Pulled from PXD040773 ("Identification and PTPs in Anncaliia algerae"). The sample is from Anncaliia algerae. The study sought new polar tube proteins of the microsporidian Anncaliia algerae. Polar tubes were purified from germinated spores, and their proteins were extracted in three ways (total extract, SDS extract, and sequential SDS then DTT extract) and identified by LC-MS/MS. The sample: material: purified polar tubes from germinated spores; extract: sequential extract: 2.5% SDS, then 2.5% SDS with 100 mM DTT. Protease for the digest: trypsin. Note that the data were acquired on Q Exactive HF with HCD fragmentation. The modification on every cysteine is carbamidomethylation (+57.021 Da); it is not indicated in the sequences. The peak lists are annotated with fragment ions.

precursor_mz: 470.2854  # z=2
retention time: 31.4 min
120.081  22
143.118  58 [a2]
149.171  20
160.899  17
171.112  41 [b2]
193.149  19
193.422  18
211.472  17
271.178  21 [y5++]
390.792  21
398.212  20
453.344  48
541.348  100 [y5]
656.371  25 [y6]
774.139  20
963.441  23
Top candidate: GLLDPVIGR
Probability correct: 0.90
Modified residues: none
Formula: C42H74N12O12
Monoisotopic mass: 938.5549 Da
Precursor mass error: +1.4 ppm
Explained intensity: 50%
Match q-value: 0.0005
Organism: Anncaliia algerae
Stretches of unproven order: G1-L2, P5-R9